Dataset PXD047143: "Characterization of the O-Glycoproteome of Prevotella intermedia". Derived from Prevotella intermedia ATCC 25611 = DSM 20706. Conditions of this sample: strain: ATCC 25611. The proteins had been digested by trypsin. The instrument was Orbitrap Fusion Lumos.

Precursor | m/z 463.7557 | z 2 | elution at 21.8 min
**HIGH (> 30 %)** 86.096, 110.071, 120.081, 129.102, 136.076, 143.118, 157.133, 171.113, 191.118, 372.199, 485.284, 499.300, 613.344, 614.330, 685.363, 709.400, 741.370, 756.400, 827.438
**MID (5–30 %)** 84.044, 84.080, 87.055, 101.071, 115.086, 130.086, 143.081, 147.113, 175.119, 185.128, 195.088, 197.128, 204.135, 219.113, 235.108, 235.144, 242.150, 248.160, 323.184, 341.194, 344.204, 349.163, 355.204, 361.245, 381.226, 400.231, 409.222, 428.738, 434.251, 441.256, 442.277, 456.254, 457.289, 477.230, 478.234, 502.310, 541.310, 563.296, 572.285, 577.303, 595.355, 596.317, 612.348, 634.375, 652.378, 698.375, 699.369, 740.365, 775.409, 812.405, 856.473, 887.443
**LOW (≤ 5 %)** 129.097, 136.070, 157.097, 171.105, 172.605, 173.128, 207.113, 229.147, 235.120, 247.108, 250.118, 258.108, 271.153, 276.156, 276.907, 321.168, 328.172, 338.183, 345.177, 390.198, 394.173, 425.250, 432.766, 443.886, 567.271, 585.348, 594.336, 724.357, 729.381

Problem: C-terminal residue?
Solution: Arginine [R].

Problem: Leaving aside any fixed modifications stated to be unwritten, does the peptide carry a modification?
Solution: The answer is no.

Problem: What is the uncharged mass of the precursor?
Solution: 925.497 Da, from (m/z − 1.00728) × 2.

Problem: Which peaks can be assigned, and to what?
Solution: 175.119 [y1 +R]; 442.277 [y4 +PGI]; 499.300 [y5 +G]; 614.330 [y6 +D]; 685.363 [y7 +A]; 756.400 [y8 +A]; 827.438 [y9 +A]; 171.113 [b2 +VA]; 242.150 [b3 +A]; 425.250 [y4-NH3]; 596.317 [y6-H2O]; 143.118 [a2]; 258.108 [internal AAD]; 86.096 [imm(L/I)]

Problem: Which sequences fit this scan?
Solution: VAAADGPGIR, 99%

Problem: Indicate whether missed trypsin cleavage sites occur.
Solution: None were missed.